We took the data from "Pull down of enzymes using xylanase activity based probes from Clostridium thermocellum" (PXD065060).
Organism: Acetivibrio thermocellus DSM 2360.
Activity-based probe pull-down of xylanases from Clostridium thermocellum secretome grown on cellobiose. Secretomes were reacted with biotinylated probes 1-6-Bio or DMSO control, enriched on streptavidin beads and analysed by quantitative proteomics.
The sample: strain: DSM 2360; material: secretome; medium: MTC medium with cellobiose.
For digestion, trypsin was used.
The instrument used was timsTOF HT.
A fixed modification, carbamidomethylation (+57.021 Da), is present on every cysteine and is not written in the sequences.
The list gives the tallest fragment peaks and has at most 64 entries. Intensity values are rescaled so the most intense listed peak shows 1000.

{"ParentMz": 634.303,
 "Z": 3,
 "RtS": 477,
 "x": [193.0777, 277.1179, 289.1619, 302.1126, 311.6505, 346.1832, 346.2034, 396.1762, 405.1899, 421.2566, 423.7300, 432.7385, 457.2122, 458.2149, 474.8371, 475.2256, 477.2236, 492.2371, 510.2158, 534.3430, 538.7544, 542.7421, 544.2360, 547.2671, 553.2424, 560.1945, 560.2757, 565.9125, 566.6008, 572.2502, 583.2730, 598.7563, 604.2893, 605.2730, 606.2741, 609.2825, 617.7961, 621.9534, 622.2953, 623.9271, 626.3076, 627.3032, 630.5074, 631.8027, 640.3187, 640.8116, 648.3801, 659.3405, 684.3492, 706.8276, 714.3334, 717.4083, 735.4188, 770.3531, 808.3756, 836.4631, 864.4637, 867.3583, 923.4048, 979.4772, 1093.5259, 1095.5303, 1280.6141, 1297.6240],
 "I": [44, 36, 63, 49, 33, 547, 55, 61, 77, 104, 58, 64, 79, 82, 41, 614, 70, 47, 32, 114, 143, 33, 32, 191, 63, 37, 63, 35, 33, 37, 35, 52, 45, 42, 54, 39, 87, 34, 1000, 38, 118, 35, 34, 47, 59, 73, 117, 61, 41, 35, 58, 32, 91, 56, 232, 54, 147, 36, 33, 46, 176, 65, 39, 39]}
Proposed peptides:
- LLHGIGGSENDWFEGGGR | 0.99
Theoretical neutral mass: 1899.8864 Da; Bond coverage: 11 of 17; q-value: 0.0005; Protein match: Endo-1,4-beta-xylanase Z (xynZ, P10478); Residues: 86-103; Organism: Acetivibrio thermocellus; Measured neutral mass: 1899.887 Da; Peptide ends: one end was not made by the enzyme; Order taken from the database: L1-G4, G16-R18
Peak assignments: 277.12 -> internal-FE | 289.16 -> y(3) | 302.11 -> internal-DW | 311.65 -> y(6)^2+ | 346.18 -> y(4) | 396.18 -> y(7)-NH3^2+ | 421.26 -> b(4) | 423.73 -> b(9)-H2O^2+ | 432.74 -> b(9)^2+ | 457.21 -> y(5)-H2O | 475.23 -> y(5) | 510.22 -> y(9)-H2O^2+ | 534.34 -> b(5) | 538.75 -> b(11)-NH3^2+ | 547.27 -> b(11)^2+ | 604.29 -> y(6)-H2O | 605.27 -> y(6)-NH3 | 622.30 -> y(6) | 631.80 -> b(12)-NH3^2+ | 640.32 -> b(12)^2+ | 648.38 -> b(7) | 717.41 -> b(8)-H2O | 735.42 -> b(8) | 808.38 -> y(7) | 836.46 -> a(9) | 864.46 -> b(9) | 923.40 -> y(8) | 1093.53 -> b(11)